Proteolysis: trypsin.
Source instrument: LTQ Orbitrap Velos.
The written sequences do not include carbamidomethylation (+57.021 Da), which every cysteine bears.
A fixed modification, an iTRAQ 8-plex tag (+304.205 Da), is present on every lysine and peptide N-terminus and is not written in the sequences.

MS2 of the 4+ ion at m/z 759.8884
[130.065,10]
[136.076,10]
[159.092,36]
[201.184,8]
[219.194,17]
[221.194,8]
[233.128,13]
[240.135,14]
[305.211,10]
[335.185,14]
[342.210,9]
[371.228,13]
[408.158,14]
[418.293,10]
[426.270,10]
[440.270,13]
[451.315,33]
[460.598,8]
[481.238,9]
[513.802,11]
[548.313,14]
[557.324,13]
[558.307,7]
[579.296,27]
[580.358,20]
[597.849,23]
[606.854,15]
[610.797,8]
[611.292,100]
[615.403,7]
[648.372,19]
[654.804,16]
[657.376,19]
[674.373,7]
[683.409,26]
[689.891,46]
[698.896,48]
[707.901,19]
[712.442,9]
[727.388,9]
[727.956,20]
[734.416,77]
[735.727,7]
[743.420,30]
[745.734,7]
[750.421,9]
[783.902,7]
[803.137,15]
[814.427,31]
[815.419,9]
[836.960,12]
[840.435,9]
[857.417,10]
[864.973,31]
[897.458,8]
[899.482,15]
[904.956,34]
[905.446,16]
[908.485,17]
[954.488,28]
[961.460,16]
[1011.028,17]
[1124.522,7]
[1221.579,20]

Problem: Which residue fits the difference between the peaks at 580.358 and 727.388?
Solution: The gap amounts to 147.030; the matching residue is methionine (M) with oxidation at residue mass 147.035.

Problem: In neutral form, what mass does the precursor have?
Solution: Multiplying (m/z − 1.00728) by 4 gives a neutral mass of 3035.524 Da.

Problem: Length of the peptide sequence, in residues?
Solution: The peptide is 22 residues long.

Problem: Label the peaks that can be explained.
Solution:
136.076  imm. Y
159.092  imm. W
305.211  cleaved tag
342.210  b4²⁺
408.158  int(PYM[Oxidation])
418.293  b1
440.270  b6²⁺
451.315  y1
481.238  y5²⁺
513.802  b7²⁺
548.313  b8-H2O²⁺
557.324  b8²⁺
579.296  y7-CH4SO²⁺
580.358  y2
597.849  b9-H2O²⁺
606.854  b9²⁺
611.292  y7²⁺
648.372  b10-H2O²⁺
654.804  y8²⁺
657.376  b10²⁺
683.409  b4
698.896  b11-H2O²⁺
707.901  b11²⁺
727.388  y3
734.416  b12-H2O²⁺
743.420  b12²⁺
814.427  y4
864.973  b14²⁺
897.458  y5-CH4SO
899.482  b15-H2O²⁺
908.485  b15²⁺
961.460  y5
1124.522  y6
1221.579  y7

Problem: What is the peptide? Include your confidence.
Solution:
1) IAGHPVFSVTTAWGSPYM[Oxidation]SM[Oxidation]EK (0.99)